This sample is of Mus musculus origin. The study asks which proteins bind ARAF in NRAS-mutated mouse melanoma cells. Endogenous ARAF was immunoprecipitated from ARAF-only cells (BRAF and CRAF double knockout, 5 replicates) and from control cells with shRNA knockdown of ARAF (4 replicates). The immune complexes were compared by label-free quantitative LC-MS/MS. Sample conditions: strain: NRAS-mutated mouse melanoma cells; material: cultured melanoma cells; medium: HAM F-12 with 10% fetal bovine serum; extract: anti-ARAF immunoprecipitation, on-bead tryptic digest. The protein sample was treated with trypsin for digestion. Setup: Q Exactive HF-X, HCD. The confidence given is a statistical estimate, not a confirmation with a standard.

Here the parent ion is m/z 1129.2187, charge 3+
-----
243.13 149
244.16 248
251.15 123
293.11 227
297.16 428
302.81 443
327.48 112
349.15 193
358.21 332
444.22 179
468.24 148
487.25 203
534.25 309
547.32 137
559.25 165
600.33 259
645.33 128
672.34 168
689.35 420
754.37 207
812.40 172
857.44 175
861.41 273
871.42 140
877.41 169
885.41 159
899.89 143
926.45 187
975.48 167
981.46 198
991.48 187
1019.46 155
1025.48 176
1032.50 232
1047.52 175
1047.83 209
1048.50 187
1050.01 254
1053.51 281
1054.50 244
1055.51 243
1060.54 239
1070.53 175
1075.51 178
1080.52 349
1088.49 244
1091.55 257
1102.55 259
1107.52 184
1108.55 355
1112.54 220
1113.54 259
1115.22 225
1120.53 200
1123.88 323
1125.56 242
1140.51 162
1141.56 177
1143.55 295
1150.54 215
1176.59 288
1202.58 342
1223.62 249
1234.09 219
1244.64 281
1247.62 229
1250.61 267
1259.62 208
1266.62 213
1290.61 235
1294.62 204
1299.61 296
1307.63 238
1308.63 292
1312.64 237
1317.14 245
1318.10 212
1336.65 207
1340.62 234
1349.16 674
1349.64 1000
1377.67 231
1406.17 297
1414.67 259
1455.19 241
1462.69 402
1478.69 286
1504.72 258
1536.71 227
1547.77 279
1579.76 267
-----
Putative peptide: NLSFNITEDELKEVFEDAM(ox)EIRLVSQDGK
Match probability: 0.90
Also possible: nothing close
Modifications: oxidation on M19 | Formula: C146H233N37O53S | Calculated mass: 3384.6395 Da | Mass error: -1.5 ppm | Explained intensity: 22% | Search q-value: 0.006 | Protein match: Nucleolin (Ncl, P09405) | Species: Mus musculus | Order taken from the database: N1-L2, S3-F4, N5-I6, T7-E8, E10-L11, E13-V14, F15-V24, S25-K29
Marked peaks: 297.16: b3-H2O, 444.22: b4-H2O, 534.25: y5, 559.25: b5-NH3, 672.34: b6-NH3, 689.35: b6, 877.41: y15++, 991.48: y17++, 1053.51: y27+++, 1055.51: y18++, 1176.59: y20++, 1234.09: y21++, 1317.14: y23-CH4SO++, 1340.62: y23-NH3++, 1349.16: y23++, 1462.69: y25++, 1579.76: y27++